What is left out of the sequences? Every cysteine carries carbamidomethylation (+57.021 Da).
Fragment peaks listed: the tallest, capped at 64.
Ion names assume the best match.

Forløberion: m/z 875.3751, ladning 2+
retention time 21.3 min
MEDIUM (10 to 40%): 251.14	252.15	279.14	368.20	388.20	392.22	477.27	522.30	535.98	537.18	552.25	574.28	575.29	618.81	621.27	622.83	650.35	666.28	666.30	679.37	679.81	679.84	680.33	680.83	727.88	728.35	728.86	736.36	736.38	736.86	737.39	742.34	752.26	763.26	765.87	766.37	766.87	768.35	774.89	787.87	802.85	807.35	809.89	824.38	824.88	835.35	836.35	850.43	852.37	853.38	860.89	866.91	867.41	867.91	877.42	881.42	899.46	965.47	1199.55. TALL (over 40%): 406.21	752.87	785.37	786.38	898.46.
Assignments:
251.14 → a2+
279.14 → b2+
388.20 → y3-H2O+
392.22 → b3+
406.21 → y3+
477.27 → y4+
552.25 → b4+
666.28 → b5+
679.81 → y11++
728.35 → y6+
736.36 → y12++
768.35 → y7-NH3+
785.37 → y7+
786.38 → y7+ iso1
824.38 → a6+
835.35 → b6-NH3+
852.37 → b6+
881.42 → y8-NH3+
898.46 → y8+
899.46 → y8+ iso1
965.47 → b7+
Top candidate: DYICNWLGNHAWSN, 0.99
Elemental formula: C78H104N22O23S
Calculated mass: 1748.7365 Da
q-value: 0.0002
Source protein: Vacuolar serine-type carboxypeptidase ATG42 (ATG42, P38109)
Residues: 415-428
Organism: Saccharomyces cerevisiae
Peptide ends: one end was not made by the enzyme

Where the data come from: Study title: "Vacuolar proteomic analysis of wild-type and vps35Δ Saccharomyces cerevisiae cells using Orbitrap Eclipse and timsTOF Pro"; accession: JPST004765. The biological material was derived from Saccharomyces cerevisiae. Conditions of this sample: strain: BY4741; material: isolated vacuoles; genotype: wild type; time: stationary phase. Enzymatic digestion was performed using trypsin. MS2 resolution: low (0.5 m/z tolerance).